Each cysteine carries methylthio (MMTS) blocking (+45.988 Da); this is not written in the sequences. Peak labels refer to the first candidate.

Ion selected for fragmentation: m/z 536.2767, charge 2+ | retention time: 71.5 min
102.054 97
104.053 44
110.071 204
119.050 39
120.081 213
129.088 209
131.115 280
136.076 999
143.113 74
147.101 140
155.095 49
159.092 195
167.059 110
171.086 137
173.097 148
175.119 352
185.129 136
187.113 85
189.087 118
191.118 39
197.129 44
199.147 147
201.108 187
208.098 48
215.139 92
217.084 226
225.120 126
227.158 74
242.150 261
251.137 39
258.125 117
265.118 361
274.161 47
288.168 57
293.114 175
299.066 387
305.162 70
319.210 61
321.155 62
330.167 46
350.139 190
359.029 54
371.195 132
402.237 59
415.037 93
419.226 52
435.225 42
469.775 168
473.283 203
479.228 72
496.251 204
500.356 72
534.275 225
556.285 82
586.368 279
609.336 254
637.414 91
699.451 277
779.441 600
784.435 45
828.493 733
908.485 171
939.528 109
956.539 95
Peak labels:
175.119,y1
496.251,y4
609.336,y5
779.441,y7
908.485,y8
293.114,b2
321.155,y2-NH3
479.228,y4-NH3
265.118,a2
435.225,internal ISAY
102.054,E immonium
136.076,Y immonium
ID: YEGLISAYR (confident)
Calculated mass: 1070.5397 Da; Precursor error: -0.8 ppm; Intensity explained: 32%; Bond coverage: 5 of 8; Neutral mass: 1070.539 Da; Peptide ends: one end was not made by the enzyme

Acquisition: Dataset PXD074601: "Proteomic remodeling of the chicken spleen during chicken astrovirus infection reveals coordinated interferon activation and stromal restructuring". The sample analysed here came from Gallus gallus. Sample conditions: strain: specific-pathogen-free White Leghorn; material: spleen; time: 4 days post-infection. The peptides result from digestion with trypsin. Data acquired on Q Exactive.